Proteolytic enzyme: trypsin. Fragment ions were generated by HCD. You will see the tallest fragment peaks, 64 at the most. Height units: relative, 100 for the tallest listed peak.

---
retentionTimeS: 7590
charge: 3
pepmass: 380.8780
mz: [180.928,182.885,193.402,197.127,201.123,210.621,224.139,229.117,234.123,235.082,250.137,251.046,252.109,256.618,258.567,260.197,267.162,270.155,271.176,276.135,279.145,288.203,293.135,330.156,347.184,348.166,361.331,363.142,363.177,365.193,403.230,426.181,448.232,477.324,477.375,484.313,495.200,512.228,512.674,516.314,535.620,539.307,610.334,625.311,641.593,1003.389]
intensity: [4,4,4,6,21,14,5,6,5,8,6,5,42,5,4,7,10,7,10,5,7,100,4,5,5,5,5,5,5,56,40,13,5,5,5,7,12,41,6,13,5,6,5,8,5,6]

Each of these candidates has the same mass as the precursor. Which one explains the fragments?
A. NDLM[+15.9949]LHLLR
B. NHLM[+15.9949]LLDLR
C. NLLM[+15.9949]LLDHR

Answer: B (NHLM[+15.9949]LLDLR). Number of matched b and y ions: 1 for A, 8 for B and 0 for C.

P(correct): 0.99
Peak labels: y2 at 288.203, y3 at 403.230, y4 at 516.314, b2 at 252.109, b3 at 365.193, b4 at 512.228, b4++ at 256.618, b5 at 625.311, y2-NH3 at 271.176, b2-NH3 at 235.082, b3-H2O at 347.184, b3-NH3 at 348.166, b4-CH4SO at 448.232, b4-NH3 at 495.200, internal LD-CO at 201.123, internal LD at 229.117